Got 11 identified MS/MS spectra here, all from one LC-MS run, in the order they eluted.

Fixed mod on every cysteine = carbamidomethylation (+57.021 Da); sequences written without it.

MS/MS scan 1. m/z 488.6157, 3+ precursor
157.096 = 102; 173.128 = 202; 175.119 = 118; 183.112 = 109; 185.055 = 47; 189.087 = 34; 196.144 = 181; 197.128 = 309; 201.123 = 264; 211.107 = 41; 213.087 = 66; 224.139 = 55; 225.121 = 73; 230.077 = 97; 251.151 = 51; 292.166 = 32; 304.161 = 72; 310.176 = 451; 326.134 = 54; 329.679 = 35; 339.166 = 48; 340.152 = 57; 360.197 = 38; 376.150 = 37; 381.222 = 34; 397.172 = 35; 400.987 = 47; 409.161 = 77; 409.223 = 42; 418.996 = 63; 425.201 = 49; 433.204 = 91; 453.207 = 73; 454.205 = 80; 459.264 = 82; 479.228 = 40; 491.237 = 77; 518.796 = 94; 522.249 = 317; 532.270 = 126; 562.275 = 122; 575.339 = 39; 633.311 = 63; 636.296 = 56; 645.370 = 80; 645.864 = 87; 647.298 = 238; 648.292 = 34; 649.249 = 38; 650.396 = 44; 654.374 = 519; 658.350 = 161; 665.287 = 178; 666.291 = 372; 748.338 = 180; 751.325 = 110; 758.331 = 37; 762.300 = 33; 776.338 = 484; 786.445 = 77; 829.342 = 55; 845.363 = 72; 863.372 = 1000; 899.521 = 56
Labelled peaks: 157.096 b2 | 329.679 y6^2 | 518.796 y9^2 | 575.339 y10^2 | 645.370 y12-H2O^2 | 645.864 y12-NH3^2 | 654.374 y12^2 | 658.350 y6 | 786.445 y7 | 899.521 y8
Proposed peptide: GVGTLHLKPTANQK
Probability: 90%
Theoretical neutral mass: 1462.8256 Da; Measured neutral mass: 1462.825 Da
Probably mixed in: ISEDVEER [z=2] - 175.119 y1 | 201.123 b2 | 304.161 y2 | 433.204 y3 | 532.270 y4 | 647.298 y5 | 776.338 y6 | 863.372 y7

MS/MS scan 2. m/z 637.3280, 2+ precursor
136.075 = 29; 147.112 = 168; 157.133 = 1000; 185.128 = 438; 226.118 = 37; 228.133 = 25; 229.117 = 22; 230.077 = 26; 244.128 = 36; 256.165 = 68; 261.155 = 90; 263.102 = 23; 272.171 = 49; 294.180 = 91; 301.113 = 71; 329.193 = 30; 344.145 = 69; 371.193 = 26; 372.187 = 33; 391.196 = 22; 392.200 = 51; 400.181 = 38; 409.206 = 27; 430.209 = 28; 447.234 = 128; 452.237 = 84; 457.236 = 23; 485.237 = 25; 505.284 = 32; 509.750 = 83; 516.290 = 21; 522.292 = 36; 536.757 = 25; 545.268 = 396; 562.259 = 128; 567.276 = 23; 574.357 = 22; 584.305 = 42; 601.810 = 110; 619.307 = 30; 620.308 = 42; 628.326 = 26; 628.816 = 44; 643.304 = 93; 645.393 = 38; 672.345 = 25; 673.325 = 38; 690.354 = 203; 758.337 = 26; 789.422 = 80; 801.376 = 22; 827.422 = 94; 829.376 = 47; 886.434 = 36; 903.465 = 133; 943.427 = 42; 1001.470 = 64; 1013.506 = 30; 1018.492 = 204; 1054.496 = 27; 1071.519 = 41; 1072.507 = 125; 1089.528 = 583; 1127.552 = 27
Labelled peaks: 147.112 y1 | 157.133 a2 | 185.128 b2 | 230.077 DN internal | 244.128 y2-NH3 | 256.165 b3 | 261.155 y2 | 301.113 ADN internal | 371.193 b4 | 400.181 ADNV internal | 430.209 y3-NH3 | 447.234 y3 | 452.237 y7^2 | 457.236 a5 | 485.237 b5 | 509.750 y8^2 | 536.757 y9-NH3^2 | 545.268 y9^2 | 562.259 y4 | 567.276 b6-NH3 | 584.305 b6 | 601.810 y10^2 | 628.326 parent-H2O^2 | 628.816 parent-NH3^2 | 672.345 y5-H2O | 673.325 y5-NH3 | 690.354 y5 | 789.422 y6 | 827.422 b8 | 886.434 y7-NH3 | 903.465 y7 | 1001.470 y8-NH3 | 1013.506 b9 | 1018.492 y8 | 1071.519 y9-H2O | 1072.507 y9-NH3 | 1089.528 y9 | 1127.552 b10
Proposed peptide: AIADNVKDWNK
Probability: 99%
Theoretical neutral mass: 1272.6463 Da; Measured neutral mass: 1272.641 Da

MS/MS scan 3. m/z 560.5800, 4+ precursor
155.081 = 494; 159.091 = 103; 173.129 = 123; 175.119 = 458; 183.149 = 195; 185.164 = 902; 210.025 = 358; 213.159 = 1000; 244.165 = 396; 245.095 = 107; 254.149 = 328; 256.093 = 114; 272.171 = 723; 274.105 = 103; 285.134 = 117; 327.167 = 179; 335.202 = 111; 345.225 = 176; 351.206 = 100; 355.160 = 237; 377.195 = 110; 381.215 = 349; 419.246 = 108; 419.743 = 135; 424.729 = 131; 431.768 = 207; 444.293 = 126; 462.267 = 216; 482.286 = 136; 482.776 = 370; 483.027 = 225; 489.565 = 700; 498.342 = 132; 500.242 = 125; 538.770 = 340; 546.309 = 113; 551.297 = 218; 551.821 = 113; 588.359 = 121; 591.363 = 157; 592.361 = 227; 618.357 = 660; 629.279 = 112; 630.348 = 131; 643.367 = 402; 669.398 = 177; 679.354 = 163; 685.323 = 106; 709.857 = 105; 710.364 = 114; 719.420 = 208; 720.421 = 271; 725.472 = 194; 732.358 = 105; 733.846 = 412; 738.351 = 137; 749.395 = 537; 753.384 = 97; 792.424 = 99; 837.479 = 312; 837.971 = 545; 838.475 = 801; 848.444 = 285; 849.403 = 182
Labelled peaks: 185.164 a2 | 213.159 b2 | 244.165 y2 | 254.149 VPG internal | 335.202 y6^2 | 419.246 y8^2 | 419.743 b9-H2O^2 | 482.776 y19^4 | 483.027 y19^4+i | 588.359 y11^2 | 643.367 y19^3 | 669.398 y6 | 837.479 y8 | 837.971 y16^2 | 838.475 y16^2+i
Proposed peptide: VLVPGVPGHHAPIKPAPLSQPK
Probability: 90%
Theoretical neutral mass: 2238.3001 Da; Measured neutral mass: 2238.291 Da

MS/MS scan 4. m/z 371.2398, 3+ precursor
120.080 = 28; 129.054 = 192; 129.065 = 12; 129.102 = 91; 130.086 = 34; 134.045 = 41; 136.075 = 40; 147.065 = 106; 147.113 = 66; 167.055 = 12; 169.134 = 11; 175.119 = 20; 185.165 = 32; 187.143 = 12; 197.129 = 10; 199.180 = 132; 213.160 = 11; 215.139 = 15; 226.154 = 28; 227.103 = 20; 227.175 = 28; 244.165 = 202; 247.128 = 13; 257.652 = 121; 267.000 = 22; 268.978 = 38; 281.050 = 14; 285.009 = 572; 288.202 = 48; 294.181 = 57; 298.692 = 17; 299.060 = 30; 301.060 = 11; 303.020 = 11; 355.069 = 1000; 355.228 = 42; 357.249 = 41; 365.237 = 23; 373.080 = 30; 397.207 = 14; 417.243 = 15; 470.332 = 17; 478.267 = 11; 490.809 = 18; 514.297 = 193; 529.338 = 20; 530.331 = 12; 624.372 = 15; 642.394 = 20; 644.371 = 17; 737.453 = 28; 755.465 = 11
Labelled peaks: 129.102 y1-H2O | 130.086 y1-NH3 | 147.113 y1 | 226.154 y2-H2O | 244.165 y2 | 357.249 y3 | 365.237 parent-H2O^3 | 470.332 y4 | 490.809 y9-H2O^2 | 624.372 b6-H2O | 737.453 b7-H2O | 755.465 b7
Proposed peptide: IKELGTLIPK
Probability: 90%
Theoretical neutral mass: 1110.7012 Da; Measured neutral mass: 1110.698 Da

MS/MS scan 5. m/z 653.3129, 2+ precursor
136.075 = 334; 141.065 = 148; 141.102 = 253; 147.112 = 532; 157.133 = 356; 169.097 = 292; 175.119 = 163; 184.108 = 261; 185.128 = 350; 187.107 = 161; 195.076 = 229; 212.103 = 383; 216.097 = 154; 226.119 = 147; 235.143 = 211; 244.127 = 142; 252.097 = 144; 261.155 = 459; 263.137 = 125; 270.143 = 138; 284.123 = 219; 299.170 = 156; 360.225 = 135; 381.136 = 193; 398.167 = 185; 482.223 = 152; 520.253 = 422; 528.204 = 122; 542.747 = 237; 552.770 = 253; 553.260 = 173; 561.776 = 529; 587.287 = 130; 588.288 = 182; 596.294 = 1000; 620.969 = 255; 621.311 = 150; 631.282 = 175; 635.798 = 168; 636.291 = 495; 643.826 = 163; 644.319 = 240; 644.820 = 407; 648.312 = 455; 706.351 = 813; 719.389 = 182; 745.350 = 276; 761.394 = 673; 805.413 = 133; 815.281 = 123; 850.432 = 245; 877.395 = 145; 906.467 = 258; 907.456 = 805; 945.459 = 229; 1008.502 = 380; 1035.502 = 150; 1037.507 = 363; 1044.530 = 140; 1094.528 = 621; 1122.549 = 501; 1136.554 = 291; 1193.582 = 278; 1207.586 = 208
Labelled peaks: 147.112 y1 | 184.108 a2 | 195.076 b2-NH3 | 212.103 b2 | 244.127 y2-NH3 | 252.097 b3-NH3 | 261.155 y2 | 284.123 PGE internal | 360.225 y3 | 381.136 b4-NH3 | 398.167 b4 | 520.253 y4 | 528.204 b5-NH3 | 587.287 y10-H2O^2 | 596.294 y10^2 | 631.282 y5-NH3 | 648.312 y5 | 761.394 y6 | 1037.507 y8 | 1094.528 y9
Proposed peptide: NPGEFLQCVNK
Probability: 99%
Theoretical neutral mass: 1304.6183 Da; Protein's organism: Cricetulus griseus; Measured neutral mass: 1304.611 Da

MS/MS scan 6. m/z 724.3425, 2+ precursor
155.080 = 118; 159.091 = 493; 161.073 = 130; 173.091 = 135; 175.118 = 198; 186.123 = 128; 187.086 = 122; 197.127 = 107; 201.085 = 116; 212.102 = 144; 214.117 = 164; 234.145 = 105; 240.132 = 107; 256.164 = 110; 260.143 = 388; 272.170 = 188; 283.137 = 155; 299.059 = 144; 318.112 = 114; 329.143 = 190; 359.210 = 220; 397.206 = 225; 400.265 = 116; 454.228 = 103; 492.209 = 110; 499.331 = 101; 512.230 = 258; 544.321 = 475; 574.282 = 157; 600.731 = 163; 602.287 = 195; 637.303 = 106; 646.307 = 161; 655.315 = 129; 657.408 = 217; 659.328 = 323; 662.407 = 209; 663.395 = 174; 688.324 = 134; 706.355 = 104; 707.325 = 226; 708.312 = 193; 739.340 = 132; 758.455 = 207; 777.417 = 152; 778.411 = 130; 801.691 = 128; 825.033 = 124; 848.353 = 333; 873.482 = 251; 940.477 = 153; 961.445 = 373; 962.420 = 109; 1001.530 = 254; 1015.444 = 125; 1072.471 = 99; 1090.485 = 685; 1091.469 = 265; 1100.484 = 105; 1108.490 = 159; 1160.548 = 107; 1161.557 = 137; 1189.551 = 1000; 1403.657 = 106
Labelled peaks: 161.073 a2 | 175.118 y1 | 318.112 b3 | 544.321 y6 | 657.408 y7 | 758.455 y8 | 873.482 y9 | 1001.530 y10
Proposed peptide: GMEEQDTLGGALAR
Probability: 90%
Theoretical neutral mass: 1446.6773 Da; Measured neutral mass: 1446.670 Da

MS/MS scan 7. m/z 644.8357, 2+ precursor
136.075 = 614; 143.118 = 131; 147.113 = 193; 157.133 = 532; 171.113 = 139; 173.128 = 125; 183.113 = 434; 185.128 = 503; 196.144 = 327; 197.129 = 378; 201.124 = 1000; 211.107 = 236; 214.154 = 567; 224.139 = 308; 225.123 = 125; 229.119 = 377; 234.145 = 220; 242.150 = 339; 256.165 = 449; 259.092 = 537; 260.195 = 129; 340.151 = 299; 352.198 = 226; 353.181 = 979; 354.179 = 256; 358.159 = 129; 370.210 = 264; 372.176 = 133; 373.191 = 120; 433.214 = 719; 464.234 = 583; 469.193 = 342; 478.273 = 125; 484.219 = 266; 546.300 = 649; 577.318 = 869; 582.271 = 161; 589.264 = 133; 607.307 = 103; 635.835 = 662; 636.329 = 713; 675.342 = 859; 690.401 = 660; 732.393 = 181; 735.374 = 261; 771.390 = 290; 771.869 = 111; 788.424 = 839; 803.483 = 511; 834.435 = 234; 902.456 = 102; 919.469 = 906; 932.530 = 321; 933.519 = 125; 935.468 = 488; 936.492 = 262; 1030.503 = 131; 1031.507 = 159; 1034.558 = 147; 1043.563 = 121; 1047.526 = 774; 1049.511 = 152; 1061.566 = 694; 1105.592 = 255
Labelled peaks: 143.118 LG-CO internal | 171.113 LG internal | 214.154 a2 | 224.139 b2-H2O | 225.123 b2-NH3 | 242.150 b2 | 352.198 b3-H2O | 353.181 b3-NH3 | 370.210 b3 | 373.191 LQM internal | 433.214 y4 | 484.219 b4-NH3 | 546.300 y5 | 635.835 parent-H2O^2 | 636.329 parent-NH3^2 | 675.342 y6 | 788.424 y7 | 919.469 y8 | 1030.503 y9-NH3 | 1031.507 y9-NH3+i | 1047.526 y9
Proposed peptide: QLQMLELGSNR
Probability: 99%
Theoretical neutral mass: 1287.6605 Da; Protein's organism: Cricetulus griseus; Measured neutral mass: 1287.657 Da
Probably mixed in: EVEELILTESK [z=2] - 147.113 y1 | 229.119 b2 | 234.145 y2 | 358.159 b3 | 464.234 y4 | 577.318 y5 | 690.401 y6 | 803.483 y7 | 932.530 y8

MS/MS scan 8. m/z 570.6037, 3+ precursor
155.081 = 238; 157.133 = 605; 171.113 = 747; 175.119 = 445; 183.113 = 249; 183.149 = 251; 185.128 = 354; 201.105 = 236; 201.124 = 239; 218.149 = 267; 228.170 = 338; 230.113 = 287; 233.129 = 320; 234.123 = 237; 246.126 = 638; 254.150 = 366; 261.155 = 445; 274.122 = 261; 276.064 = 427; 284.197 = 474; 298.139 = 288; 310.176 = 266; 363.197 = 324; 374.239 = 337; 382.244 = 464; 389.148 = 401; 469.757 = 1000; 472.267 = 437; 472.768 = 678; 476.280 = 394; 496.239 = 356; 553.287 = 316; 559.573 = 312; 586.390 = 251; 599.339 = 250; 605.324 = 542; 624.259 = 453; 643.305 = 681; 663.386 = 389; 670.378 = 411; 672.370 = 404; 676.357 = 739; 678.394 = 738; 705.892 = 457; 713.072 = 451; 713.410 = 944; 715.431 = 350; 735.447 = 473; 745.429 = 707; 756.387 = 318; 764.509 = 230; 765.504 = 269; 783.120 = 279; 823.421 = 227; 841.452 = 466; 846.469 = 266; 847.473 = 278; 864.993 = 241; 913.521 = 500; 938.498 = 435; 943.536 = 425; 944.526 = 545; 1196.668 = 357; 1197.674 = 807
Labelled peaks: 175.119 y1 | 230.113 b2 | 363.197 y3 | 476.280 y4 | 605.324 y5 | 676.357 y6
Proposed peptide: TQEQLASEM(+15.99)AELTSR
Probability: 90%
Theoretical neutral mass: 1708.7938 Da; Measured neutral mass: 1708.789 Da
Probably mixed in: VAIVKPGVPMEIVLNK [z=3] - 171.113 b2 | 261.155 y2 | 284.197 b3 | 374.239 y3 | 586.390 y5 | 715.431 y6 | 846.469 y7 | 1196.668 y11

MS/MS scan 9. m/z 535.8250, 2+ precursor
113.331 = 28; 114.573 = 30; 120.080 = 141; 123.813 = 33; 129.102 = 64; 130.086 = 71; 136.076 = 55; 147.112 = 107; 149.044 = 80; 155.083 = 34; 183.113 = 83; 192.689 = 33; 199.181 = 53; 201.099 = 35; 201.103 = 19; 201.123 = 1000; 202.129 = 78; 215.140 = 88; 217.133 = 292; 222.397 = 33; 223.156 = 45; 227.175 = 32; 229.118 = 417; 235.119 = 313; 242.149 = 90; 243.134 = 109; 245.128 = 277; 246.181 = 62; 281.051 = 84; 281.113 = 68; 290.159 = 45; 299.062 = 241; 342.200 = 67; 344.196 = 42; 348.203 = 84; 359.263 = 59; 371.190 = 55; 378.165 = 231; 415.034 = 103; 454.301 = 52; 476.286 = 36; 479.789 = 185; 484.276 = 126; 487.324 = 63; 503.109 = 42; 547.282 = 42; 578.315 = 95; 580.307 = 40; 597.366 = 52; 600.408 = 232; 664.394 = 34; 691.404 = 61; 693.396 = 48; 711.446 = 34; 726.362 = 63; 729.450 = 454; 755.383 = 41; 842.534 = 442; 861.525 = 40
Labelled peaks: 129.102 y1-H2O | 130.086 y1-NH3 | 147.112 y1 | 199.181 LL-CO internal | 201.123 a2 | 202.129 a2+i | 215.140 LE-CO internal | 227.175 LL internal | 229.118 b2 | 242.149 IQ internal | 243.134 LE internal | 246.181 y2 | 342.200 b3 | 359.263 y3 | 371.190 EIQ internal | 454.301 IQIV internal | 484.276 LEIQ internal | 487.324 y4 | 600.408 y5 | 729.450 y6 | 842.534 y7
Proposed peptide: DLLEIQIVK
Probability: 99%
Theoretical neutral mass: 1069.6383 Da; Measured neutral mass: 1069.635 Da

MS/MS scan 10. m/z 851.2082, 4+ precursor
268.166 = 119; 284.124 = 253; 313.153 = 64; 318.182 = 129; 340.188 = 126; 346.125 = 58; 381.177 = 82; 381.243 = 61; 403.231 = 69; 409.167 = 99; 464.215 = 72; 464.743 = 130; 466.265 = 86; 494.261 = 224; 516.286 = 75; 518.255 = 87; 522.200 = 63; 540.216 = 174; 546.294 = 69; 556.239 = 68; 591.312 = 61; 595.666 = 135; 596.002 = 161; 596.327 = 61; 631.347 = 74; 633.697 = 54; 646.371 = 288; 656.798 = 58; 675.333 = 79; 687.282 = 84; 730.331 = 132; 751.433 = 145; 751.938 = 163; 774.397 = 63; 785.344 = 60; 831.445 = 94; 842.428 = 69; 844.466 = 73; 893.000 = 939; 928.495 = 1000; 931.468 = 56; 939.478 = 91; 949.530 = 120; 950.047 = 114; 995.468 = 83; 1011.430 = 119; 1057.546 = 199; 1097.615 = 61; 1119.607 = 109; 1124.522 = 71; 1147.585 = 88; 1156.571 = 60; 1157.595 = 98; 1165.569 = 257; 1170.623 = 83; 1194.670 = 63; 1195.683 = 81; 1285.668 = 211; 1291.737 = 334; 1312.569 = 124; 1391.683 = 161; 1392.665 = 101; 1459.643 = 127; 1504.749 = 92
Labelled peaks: 268.166 b3 | 284.124 PGE internal | 340.188 PEL internal | 381.177 PGEP internal | 381.243 b4 | 466.265 PLPTG internal | 494.261 PGEPL internal | 591.312 PGEPLP internal | 595.666 y17^3 | 596.002 y17^3+i | 646.371 y12^2 | 751.433 y14^2 | 751.938 y14^2+i | 844.466 y16^2 | 893.000 y17^2 | 939.478 b10 | 949.530 y18^2 | 1097.615 y10 | 1147.585 b12-H2O | 1165.569 b12 | 1194.670 y11 | 1195.683 y11+i | 1291.737 y12 | 1391.683 b14 | 1504.749 b15
Proposed peptide: GIPLPTGDTSPEPELLPGEPLPPPKEVINGNVK
Probability: 90%
Theoretical neutral mass: 3400.8130 Da; Protein's organism: Cricetulus griseus; Measured neutral mass: 3400.804 Da

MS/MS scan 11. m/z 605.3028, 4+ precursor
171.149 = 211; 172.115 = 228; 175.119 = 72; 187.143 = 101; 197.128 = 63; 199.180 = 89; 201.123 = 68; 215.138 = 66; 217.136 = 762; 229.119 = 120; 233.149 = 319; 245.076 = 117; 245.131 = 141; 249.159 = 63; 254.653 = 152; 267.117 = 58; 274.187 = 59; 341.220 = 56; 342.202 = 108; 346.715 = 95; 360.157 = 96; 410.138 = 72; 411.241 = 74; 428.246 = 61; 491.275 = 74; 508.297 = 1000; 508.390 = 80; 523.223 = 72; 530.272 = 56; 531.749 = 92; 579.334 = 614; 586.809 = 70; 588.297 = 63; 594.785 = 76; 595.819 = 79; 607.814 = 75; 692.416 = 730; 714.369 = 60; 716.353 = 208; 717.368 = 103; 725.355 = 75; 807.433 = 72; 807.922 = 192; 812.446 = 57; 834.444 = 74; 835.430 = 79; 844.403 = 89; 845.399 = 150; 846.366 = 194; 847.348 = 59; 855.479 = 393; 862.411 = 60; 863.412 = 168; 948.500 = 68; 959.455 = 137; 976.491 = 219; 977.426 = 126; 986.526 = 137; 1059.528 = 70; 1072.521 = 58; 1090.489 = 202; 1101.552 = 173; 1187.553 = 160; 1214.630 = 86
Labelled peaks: 175.119 y1 | 201.123 LD-CO internal | 217.136 a2 | 229.119 LD internal | 245.076 DE internal | 245.131 b2 | 254.653 y4^2 | 274.187 y2 | 341.220 NLL internal | 342.202 LLD internal | 346.715 y6^2 | 360.157 b3 | 410.138 DMY internal | 411.241 y3 | 428.246 y7^2 | 491.275 y4-NH3 | 508.297 y4 | 523.223 LDMY internal | 579.334 y5 | 607.814 y10^2 | 692.416 y6 | 716.353 b12^2 | 835.430 y14^2 | 855.479 y7 | 863.412 b14^2 | 986.526 y8 | 1072.521 b18^2 | 1090.489 b9 | 1101.552 y9 | 1214.630 y10
Proposed peptide: MLDEMKDNLLLDMYLAPHVR as its M+1 isotope
Probability: 90%
Theoretical neutral mass: 2416.1953 Da; Measured neutral mass: 2417.182 Da (M+1 peak)

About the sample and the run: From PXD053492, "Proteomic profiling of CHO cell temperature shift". The sample under study is from Cricetulus griseus. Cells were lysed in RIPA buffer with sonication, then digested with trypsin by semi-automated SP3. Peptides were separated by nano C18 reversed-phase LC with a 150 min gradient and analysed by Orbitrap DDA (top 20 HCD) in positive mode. Experimental condition: strain: CHO-K1 (monoclonal antibody producing); material: cells; medium: SFM-II; treatment: 37 °C (no shift). Proteins were subjected to digestion with trypsin. Fragmentation was carried out by HCD, with Orbitrap Eclipse as the instrument.